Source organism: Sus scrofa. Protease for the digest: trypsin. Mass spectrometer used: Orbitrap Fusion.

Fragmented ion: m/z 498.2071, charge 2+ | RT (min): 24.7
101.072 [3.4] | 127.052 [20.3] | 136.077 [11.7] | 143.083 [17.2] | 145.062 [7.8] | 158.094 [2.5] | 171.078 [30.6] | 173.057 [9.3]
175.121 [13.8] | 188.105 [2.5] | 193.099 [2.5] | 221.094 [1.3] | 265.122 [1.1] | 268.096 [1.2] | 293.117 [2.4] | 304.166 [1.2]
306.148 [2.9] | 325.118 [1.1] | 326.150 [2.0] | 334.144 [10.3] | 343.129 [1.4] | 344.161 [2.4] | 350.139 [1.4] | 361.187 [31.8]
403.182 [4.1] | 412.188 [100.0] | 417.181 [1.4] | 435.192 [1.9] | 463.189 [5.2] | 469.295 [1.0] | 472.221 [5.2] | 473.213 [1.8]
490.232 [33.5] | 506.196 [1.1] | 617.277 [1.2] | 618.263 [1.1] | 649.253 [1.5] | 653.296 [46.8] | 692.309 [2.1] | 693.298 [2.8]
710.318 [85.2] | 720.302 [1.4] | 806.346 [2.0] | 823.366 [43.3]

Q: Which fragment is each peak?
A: [(175.121, "y1"), (304.166, "y2"), (361.187, "y3"), (490.232, "y4"), (653.296, "y5"), (710.318, "y6"), (823.366, "y7"), (412.188, "y7^2"), (173.057, "b2"), (343.129, "b4"), (506.196, "b5"), (158.094, "y1-17"), (344.161, "y3-17"), (472.221, "y4-18"), (692.309, "y6-18"), (693.298, "y6-17"), (806.346, "y7-17"), (403.182, "y7-18^2"), (268.096, "b3-18"), (325.118, "b4-18"), (145.062, "a2"), (143.083, "internal P[Oxidation]G-28"), (171.078, "internal P[Oxidation]G"), (193.099, "internal GY-28"), (221.094, "internal GY"), (265.122, "internal YE-28"), (293.117, "internal YE"), (334.144, "internal P[Oxidation]GY"), (350.139, "internal GYE"), (463.189, "internal P[Oxidation]GYE"), (649.253, "internal P[Oxidation]GYEGE"), (136.077, "imm. Y")]

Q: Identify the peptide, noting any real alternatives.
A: GDP[Oxidation]GYEGER, 90%